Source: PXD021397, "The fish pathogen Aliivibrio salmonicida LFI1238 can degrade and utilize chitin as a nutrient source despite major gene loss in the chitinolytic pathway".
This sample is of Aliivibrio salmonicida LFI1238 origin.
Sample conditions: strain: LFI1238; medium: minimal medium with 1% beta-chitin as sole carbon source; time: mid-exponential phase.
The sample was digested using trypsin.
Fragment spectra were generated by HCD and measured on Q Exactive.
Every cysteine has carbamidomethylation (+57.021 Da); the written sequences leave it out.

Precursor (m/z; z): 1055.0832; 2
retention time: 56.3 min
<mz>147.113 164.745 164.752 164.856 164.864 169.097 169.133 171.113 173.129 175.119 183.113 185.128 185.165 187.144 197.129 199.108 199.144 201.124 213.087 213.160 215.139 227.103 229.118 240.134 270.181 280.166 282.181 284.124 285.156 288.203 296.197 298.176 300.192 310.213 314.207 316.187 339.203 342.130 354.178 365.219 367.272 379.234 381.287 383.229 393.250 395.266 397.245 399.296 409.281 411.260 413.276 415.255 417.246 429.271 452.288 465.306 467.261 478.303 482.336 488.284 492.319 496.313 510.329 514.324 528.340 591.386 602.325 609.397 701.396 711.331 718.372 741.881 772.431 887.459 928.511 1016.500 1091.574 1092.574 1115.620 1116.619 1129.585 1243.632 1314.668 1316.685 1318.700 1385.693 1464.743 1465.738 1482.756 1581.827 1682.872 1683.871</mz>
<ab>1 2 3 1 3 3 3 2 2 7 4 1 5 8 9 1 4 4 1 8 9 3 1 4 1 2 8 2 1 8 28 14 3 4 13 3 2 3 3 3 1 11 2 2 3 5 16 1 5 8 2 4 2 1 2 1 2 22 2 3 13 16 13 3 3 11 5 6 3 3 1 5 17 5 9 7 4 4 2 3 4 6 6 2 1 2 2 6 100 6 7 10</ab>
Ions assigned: 175.119 -> y1 +R | 288.203 -> y2 +L | 417.246 -> y3 +E | 488.284 -> y4 +A | 602.325 -> y5 +N | 701.396 -> y6 +V | 772.431 -> y7 +A | 887.459 -> y8 +D | 1016.500 -> y9 +E | 1129.585 -> y10 +I | 1243.632 -> y11 +N | 1314.668 -> y12 +A | 1385.693 -> y13 +A | 1482.756 -> y14 +P | 741.881 -> y14++ | 1581.827 -> y15 +V | 1682.872 -> y16 +T | 213.160 -> b2 +VL | 314.207 -> b3 +T | 528.340 -> b5 +IT | 1464.743 -> y14-H2O | 1465.738 -> y14-NH3 | 296.197 -> b3-H2O | 409.281 -> b4-H2O | 510.329 -> b5-H2O | 609.397 -> b6-H2O | 185.165 -> a2 | 169.097 -> internal PA | 169.133 -> internal VP-CO | 171.113 -> internal AV | 173.129 -> internal TV-CO | 183.113 -> internal TV-H2O | 187.144 -> internal LT-CO | 197.129 -> internal VP | 201.124 -> internal TV | 215.139 -> internal LT | 240.134 -> internal PAA | 280.166 -> internal TVP-H2O | 285.156 -> internal AVN | 298.176 -> internal TVP | 316.187 -> internal TIT | 339.203 -> internal VPAA | 354.178 -> internal PAAN | 411.260 -> internal ITVP | 415.255 -> internal TITV | 429.271 -> internal LTIT | 467.261 -> internal PAANI | 1683.871 -> y16 13C
Best candidate: VLTITVPAANIEDAVNAELR
Match probability: 0.99
PTMs: none
Theoretical neutral mass: 2108.1477 Da
Precursor mass error: +1.9 ppm
Matched intensity: 67%
Backbone bonds with an ion: 18 of 19
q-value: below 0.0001
Organism: Aliivibrio salmonicida
Neutral mass: 2108.152 Da